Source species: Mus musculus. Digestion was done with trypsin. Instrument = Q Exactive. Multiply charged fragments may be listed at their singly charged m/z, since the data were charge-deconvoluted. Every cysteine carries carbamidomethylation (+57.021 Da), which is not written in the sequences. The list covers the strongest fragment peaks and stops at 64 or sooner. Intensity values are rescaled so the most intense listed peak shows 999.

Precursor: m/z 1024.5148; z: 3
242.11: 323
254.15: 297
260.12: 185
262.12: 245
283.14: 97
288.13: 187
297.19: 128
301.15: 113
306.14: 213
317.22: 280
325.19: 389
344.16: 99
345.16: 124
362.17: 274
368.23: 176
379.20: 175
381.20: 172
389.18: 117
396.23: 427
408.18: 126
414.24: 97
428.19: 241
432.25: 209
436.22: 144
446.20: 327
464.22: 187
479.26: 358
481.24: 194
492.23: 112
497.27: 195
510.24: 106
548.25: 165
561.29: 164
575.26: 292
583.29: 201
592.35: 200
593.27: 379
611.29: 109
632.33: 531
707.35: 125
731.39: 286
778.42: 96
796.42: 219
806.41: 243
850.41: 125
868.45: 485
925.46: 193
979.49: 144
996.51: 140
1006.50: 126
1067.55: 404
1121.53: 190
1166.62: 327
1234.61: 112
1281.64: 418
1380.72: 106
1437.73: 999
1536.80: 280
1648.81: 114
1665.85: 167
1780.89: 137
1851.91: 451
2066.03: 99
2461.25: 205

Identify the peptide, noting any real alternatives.
1. TTGFGFPVGAATLADEVGVDVAQHVAEDLGK 0.99

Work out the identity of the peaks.
317.22 = y3, 432.25 = y4, 561.29 = y5, 632.33 = y6, 731.39 = y7, 868.45 = y8, 996.51 = y9, 1067.55 = y10, 1166.62 = y11, 1281.64 = y12, 1380.72 = y13, 1437.73 = y14, 1536.80 = y15, 1665.85 = y16, 1780.89 = y17, 1851.91 = y18, 2066.03 = y20, 2461.25 = y25, 260.12 = b3, 464.22 = b5, 611.29 = b6, 1006.50 = b11, 414.24 = y4-H2O, 979.49 = y9-NH3, 1648.81 = y16-NH3, 242.11 = b3-H2O, 389.18 = b4-H2O, 446.20 = b5-H2O, 593.27 = b6-H2O, 436.22 = a5, 583.29 = a6, 254.15 = int(PVG), 262.12 = int(GFG), 288.13 = int(TGF-H2O), 301.15 = int(GAAT), 306.14 = int(TGF), 325.19 = int(PVGA), 396.23 = int(PVGAA), 497.27 = int(PVGAAT)